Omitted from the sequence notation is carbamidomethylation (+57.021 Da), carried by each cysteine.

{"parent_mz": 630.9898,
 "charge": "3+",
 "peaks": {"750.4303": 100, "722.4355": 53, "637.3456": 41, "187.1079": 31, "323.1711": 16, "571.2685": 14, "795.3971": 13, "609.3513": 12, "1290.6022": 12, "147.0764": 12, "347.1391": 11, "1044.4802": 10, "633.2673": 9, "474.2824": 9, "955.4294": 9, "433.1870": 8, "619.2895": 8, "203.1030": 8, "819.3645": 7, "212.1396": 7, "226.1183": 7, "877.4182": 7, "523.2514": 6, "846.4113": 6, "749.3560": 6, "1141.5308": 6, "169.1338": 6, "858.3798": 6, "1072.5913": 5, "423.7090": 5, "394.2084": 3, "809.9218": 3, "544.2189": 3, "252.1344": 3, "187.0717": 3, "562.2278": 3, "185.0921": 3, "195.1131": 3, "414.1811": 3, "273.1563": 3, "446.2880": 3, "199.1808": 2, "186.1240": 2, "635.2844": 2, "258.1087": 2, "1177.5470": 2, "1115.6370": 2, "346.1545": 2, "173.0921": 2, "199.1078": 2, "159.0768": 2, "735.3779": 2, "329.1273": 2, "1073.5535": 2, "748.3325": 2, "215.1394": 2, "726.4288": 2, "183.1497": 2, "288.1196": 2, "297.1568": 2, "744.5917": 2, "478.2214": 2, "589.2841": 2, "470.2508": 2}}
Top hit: RFAVYLPPQAESGKCPA
Probability correct: 0.99
Elemental formula: C85H131N23O24S; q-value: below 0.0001; Protein: S-formylglutathione hydrolase (Esd, Q9R0P3); Order not shown by the fragments: R1-V4, P8-Q9, S12-K14, P16-A17
Assignments: {"internal-GK": 186.1240, "y2": 187.1079, "internal-PP": 195.1131, "internal-PQ": 226.1183, "internal-SGK": 273.1563, "internal-AES": 288.1196, "internal-PQA": 297.1568, "internal-PPQ": 323.1711, "y3-H2O": 329.1273, "internal-GKC": 346.1545, "y3": 347.1391, "internal-PPQA": 394.2084, "internal-SGKC": 433.1870, "a4": 446.2880, "b4": 474.2824, "internal-PPQAE": 523.2514, "y11²⁺": 571.2685, "a5": 609.3513, "y6": 619.2895, "b5": 637.3456, "a6": 722.4355, "y7": 748.3325, "b6": 750.4303, "y8": 819.3645, "y10": 1044.4802, "b9": 1072.5913, "y11": 1141.5308}

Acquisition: Digestion protocol: none (no protease). Instrument = Q Exactive.